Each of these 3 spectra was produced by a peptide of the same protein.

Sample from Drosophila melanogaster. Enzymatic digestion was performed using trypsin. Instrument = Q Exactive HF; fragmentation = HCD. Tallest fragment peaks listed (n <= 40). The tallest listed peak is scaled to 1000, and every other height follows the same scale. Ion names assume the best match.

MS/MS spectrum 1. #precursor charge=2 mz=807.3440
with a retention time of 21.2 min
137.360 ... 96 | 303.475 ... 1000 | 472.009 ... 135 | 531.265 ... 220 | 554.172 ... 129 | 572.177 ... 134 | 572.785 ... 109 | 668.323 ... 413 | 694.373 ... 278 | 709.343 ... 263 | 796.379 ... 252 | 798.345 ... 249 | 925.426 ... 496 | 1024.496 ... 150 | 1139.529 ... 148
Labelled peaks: 925.426 y7 | 668.323 y5 | 796.379 y6 | 798.345 precursor-H2O++ | 531.265 y4 | 1024.496 y8 | 1139.529 y9
Candidates, best first:
  EEDTDVEQHQNNR, confident

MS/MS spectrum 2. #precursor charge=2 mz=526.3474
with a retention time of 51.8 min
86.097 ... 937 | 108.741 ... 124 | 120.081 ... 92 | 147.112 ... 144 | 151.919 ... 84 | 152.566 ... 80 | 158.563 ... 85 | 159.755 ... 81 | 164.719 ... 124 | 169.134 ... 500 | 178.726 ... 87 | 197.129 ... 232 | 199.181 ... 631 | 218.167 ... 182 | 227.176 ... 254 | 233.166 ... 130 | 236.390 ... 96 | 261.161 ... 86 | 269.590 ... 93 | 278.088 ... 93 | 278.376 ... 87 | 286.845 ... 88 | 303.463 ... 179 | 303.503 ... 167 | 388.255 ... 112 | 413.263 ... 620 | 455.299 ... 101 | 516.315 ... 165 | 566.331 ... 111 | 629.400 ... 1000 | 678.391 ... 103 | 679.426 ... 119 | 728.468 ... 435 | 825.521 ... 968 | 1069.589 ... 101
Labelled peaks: 629.400 y5 | 825.521 y7 | 86.097 imm. L/I | 199.181 a2 | 413.263 y7++ | 169.134 int PV-CO | 728.468 y6 | 227.176 b2 | 197.129 int PV | 516.315 y4 | 147.112 y1 | 388.255 y3 | 566.331 int PVLQQ
Candidates, best first:
  ILPVLQQLK, confident

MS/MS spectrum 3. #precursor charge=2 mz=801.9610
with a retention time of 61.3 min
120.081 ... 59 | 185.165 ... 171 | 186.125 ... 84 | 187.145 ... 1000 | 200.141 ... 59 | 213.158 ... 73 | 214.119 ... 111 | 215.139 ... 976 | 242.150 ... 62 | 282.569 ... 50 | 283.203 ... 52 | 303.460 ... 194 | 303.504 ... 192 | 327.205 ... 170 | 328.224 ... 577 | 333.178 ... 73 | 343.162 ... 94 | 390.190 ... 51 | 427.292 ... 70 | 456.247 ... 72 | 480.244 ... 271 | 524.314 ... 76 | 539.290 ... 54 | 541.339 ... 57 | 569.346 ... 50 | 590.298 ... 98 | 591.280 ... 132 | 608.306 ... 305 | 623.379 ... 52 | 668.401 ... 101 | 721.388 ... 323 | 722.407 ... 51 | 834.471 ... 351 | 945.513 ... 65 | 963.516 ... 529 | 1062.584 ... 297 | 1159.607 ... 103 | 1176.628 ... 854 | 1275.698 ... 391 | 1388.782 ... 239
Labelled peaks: 187.145 a2 | 215.139 b2 | 1176.628 y10 | 328.224 b3 | 963.516 y8 | 1275.698 y11 | 834.471 y7 | 721.388 y6 | 608.306 y5 | 1062.584 y9 | 480.244 y4 | 1388.782 y12 | 185.165 int LV-CO | 327.205 int LVN | 591.280 y5-NH3 | 214.119 int VN | 1159.607 y10-NH3 | 590.298 y5-H2O | 343.162 int NVE | 186.125 int VN-CO | 524.314 b5-NH3 | 333.178 y3 | 213.158 int LV | 456.247 int NVEL | 427.292 b4 | 945.513 y8-H2O | 242.150 int IQ | 120.081 imm. F | 541.339 b5 | 623.379 b6-NH3
Candidates, best first:
  TILVNVELIQFGEK, confident

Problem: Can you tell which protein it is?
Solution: LD30155p (lost, Q9VN21).

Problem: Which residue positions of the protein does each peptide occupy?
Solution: ILPVLQQLK (260-268), EEDTDVEQHQNNR (282-294), TILVNVELIQFGEK (485-498).

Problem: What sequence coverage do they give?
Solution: They cover 7% of the protein, 36 of its 545 residues.